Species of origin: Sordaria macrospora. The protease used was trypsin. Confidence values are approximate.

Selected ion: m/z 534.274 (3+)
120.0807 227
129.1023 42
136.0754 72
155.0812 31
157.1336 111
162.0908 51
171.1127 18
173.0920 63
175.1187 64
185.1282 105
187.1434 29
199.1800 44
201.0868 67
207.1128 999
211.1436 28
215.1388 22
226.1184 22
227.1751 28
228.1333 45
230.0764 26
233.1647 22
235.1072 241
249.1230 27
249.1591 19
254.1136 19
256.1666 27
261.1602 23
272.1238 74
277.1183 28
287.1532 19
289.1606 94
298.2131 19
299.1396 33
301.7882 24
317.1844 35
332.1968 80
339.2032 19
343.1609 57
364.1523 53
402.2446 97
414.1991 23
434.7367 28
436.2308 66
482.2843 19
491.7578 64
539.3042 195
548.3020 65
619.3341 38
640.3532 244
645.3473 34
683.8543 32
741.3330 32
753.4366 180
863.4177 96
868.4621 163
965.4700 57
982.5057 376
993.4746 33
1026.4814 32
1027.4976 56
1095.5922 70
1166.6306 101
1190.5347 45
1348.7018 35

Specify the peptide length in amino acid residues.
It has 14 residues.

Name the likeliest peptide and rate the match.
SFEAALNDLTHINR
How sure: very strong

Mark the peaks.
{"a(2)": 207.1128, "y(8)": 982.5057, "y(5)": 640.3532, "b(2)": 235.1072, "F immonium": 120.0807, "y(4)": 539.3042, "y(6)": 753.4366, "y(7)": 868.4621, "y(10)": 1166.6306, "y(3)": 402.2446, "y(2)": 289.1606, "EAA internal": 272.1238, "y(9)": 1095.5922, "EA internal": 201.0868, "y(9)²⁺": 548.3020, "y(1)": 175.1187, "y(8)²⁺": 491.7578, "EA-CO internal": 173.0920, "y(8)-NH3": 965.4700, "LND internal": 343.1609, "b(3)": 364.1523, "LN internal": 228.1333, "y(11)²⁺": 619.3341, "y(12)-H2O": 1348.7018, "y(12)²⁺": 683.8543, "LT-CO internal": 187.1434, "FE internal": 277.1183, "y(7)²⁺": 434.7367, "FE-CO internal": 249.1230, "AAL internal": 256.1666, "ND internal": 230.0764, "ALND internal": 414.1991, "LT internal": 215.1388, "EAA-H2O internal": 254.1136}
Probably co-isolated: IAIIYYSMYGHIR [z=3] - b(2) 185.1282, b(3) 298.2131, y(4) 482.2843, y(5) 645.3473, y(7) 863.4177, y(8) 1026.4814